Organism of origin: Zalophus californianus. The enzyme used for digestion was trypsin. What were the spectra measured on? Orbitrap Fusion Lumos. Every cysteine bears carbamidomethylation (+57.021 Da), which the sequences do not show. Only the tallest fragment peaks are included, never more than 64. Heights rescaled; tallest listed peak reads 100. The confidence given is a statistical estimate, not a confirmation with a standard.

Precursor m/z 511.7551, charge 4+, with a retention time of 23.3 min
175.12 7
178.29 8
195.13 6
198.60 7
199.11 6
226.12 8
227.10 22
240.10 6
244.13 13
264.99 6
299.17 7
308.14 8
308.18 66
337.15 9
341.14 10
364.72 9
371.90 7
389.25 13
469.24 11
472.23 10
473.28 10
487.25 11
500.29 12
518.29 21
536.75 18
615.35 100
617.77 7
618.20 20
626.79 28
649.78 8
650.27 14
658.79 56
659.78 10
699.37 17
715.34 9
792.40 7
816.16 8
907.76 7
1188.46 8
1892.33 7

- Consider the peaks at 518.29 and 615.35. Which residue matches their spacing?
  The residue mass of proline (P) is 97.05, which matches the gap of 97.06.

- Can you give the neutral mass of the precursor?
  2042.991 Da, the result of (m/z minus 1.00728) times 4.

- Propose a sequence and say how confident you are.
  KDTKPEPM[Oxidation]EEDLPENKK (confidence 0.99)

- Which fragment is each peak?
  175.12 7 unknown
178.29 8 unknown
195.13 6 y3++
198.60 7 unknown
199.11 6 unknown
226.12 8 b2-H2O
227.10 22 b2-NH3
240.10 6 unknown
244.13 13 b2
264.99 6 unknown
299.17 7 y5-H2O++
308.14 8 unknown
308.18 66 y5++
337.15 9 unknown
341.14 10 internal PEN
364.72 9 y6++
371.90 7 unknown
389.25 13 y3
469.24 11 internal PENK
472.23 10 b8++
473.28 10 unknown
487.25 11 unknown
500.29 12 y4-H2O
518.29 21 y4
536.75 18 b9++
615.35 100 y5
617.77 7 unknown
618.20 20 unknown
626.79 28 unknown
649.78 8 b11-H2O++
650.27 14 b11-NH3++
658.79 56 b11++
659.78 10 unknown
699.37 17 b6
715.34 9 unknown
792.40 7 unknown
816.16 8 unknown
907.76 7 unknown
1188.46 8 unknown
1892.33 7 unknown